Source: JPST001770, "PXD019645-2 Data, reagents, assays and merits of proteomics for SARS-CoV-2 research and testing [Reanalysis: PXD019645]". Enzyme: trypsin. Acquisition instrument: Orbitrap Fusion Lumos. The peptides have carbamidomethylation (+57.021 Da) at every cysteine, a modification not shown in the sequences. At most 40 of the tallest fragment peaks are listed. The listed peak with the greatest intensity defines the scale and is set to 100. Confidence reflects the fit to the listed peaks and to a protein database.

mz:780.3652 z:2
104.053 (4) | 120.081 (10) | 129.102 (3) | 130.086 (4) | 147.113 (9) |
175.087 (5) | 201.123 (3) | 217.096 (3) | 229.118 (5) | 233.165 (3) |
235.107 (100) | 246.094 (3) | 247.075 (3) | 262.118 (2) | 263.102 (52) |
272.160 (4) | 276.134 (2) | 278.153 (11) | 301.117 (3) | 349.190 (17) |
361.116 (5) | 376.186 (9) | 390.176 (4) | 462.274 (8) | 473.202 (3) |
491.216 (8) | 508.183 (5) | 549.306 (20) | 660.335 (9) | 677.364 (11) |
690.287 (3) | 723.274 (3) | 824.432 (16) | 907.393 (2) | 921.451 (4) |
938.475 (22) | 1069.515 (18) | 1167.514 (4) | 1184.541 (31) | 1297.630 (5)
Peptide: DFLDMNFQSLAMK, high
Chemical formula: C69H106N16O21S2
Precursor mass error: -0.1 ppm
Intensity explained: 95%
Observed mass: 1558.716 Da
Order not shown by the fragments: D1-F2
Annotated peaks: 104.053: M immonium, 120.081: F immonium, 129.102: y1-H2O, 130.086: y1-NH3, 147.113: y1, 201.123: internal SL, 229.118: internal LD, 235.107: a2, 247.075: internal DM, 262.118: internal NF, 263.102: b2, 272.160: internal SLA, 276.134: internal FQ, 278.153: y2, 349.190: y3, 361.116: internal DMN, 376.186: b3, 390.176: internal NFQ, 462.274: y4, 473.202: b4-H2O, 491.216: b4, 508.183: internal DMNF, 549.306: y5, 660.335: y6-NH3, 677.364: y6, 824.432: y7, 921.451: y8-NH3, 938.475: y8, 1069.515: y9, 1167.514: y10-NH3, 1184.541: y10, 1297.630: y11